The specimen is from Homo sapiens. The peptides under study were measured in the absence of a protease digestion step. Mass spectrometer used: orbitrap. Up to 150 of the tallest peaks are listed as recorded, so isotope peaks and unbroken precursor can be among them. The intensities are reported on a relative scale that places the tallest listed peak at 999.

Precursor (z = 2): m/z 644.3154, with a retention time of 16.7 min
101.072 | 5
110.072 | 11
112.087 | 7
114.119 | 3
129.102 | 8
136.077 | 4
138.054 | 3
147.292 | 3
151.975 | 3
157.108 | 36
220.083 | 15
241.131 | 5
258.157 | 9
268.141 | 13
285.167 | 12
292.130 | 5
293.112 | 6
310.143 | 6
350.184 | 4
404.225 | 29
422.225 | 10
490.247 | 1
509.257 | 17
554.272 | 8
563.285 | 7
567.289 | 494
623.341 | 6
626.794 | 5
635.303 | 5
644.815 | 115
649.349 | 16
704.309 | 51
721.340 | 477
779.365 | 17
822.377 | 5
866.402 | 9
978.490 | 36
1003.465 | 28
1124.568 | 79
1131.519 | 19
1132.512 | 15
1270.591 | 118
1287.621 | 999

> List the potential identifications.
RQHSPDTRQY (confident, 99%)

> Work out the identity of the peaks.
101.072,imm. Q
110.072,imm. H
112.087,imm. R-NH3
136.077,imm. Y
258.157,int. TR
268.141,b2-NH3
285.167,b2
292.130,y2-H2O
293.112,y2-NH3
310.143,y2
422.225,b3
509.257,b4
567.289,y4
635.303,prec-H2O++
704.309,b6-NH3
721.340,b6
779.365,y6
822.377,b7
866.402,y7
978.490,b8
1003.465,y8
1131.519,y9
1132.512,y9 iso1
1287.621,prec

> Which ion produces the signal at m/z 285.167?
The ion observed at m/z 285.167 is b2. It represents the first 2 residues (RQ), charge 1+.

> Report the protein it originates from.
Membrane-associated guanylate kinase, WW and PDZ domain-containing protein 2 (MAGI2, Q86UL8), residues 1123 to 1132.

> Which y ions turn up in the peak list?
y2, y4, y6, y7, y8 and y9.